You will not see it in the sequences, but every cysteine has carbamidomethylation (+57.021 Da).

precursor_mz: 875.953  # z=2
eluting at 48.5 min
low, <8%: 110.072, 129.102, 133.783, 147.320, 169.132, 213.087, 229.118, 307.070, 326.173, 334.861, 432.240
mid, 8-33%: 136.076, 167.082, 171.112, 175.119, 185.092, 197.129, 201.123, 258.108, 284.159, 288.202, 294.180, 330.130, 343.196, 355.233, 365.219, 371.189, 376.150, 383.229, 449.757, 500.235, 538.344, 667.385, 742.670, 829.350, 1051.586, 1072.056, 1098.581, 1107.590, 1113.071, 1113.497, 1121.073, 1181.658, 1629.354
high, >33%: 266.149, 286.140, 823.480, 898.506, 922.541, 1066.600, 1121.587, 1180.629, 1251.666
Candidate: IGAEEAEEVGVEHLLR
Chance of being right: 99%
Monoisotopic mass: 1749.8897 Da; Bond coverage: 11 of 15; Protein: 26S proteasome non-ATPase regulatory subunit 7 (PSMD7, P51665); Position in protein: 162-177; Precursor neutral mass: 1749.891 Da
Matched peaks: {"Imm-H": 110.072, "b2": 171.112, "y1": 175.119, "internal GAE": 258.108, "internal EVG": 286.140, "y2": 288.202, "internal AEE": 330.130, "a4": 343.196, "b4": 371.189, "b5": 500.235, "y4": 538.344, "y5": 667.385, "y7": 823.480, "b8": 829.350, "y8": 922.541, "y9": 1051.586, "y10": 1180.629, "y11": 1251.666}

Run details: The sample under study is from Homo sapiens. The experiment used HCD for fragmentation.